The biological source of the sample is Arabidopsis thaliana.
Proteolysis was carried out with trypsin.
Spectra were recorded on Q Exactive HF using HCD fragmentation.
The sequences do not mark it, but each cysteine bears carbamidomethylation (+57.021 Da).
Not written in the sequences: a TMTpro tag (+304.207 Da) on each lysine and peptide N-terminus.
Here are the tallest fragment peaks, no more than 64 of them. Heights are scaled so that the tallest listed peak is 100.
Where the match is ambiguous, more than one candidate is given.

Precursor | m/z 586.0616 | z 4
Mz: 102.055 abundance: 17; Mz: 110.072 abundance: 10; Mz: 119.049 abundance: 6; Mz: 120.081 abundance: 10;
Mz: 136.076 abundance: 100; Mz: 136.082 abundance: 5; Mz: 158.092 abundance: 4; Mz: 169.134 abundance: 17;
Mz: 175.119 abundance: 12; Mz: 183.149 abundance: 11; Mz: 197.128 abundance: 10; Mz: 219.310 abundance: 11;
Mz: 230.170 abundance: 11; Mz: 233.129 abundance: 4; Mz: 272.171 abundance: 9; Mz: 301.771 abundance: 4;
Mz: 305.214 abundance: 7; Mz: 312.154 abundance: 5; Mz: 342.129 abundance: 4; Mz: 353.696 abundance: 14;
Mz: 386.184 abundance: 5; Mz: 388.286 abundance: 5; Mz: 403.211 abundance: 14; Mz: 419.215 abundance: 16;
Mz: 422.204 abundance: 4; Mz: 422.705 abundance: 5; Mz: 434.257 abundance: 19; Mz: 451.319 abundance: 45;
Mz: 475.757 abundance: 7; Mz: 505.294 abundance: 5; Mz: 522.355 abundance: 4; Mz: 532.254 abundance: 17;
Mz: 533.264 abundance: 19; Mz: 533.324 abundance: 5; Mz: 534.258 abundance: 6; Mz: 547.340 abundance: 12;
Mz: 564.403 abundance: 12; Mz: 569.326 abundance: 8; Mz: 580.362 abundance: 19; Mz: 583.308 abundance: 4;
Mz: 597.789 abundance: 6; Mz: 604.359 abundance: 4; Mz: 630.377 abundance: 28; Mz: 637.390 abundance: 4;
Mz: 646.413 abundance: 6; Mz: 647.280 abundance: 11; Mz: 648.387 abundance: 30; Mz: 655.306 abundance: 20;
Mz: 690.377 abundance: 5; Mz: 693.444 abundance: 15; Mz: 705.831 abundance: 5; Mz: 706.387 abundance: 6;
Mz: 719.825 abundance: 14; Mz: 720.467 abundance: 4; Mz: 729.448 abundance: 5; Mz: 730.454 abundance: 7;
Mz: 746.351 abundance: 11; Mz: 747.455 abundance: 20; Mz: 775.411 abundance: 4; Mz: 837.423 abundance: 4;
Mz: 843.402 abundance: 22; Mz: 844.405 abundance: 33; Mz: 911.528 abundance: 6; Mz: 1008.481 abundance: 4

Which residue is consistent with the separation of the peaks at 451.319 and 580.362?
They sit 129.043 apart, and that matches glutamate (E) (residue mass 129.043).

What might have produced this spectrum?
TYHMIDEDEPILEK, probability 99%

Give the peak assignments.
136.076 imm(Y), 451.319 y1, 655.306 b8(2+), 533.264 b6(2+), 580.362 y2, 102.055 imm(E), 419.215 b4(2+), 693.444 y3, 353.696 b3(2+), 719.825 b9(2+), 110.072 imm(H), 569.326 b2, 475.757 b5(2+), 305.214 cleaved tag, 706.387 b3, 597.789 b7(2+), 342.129 int(DEP), 837.423 b4
Likely also present: ELTVYPVDEPMR (3+), giving 175.119 y1, 403.211 y3, 532.254 y4, 547.340 b2, 647.280 y5, 648.387 b3, 746.351 y6, 747.455 b4, 843.402 y7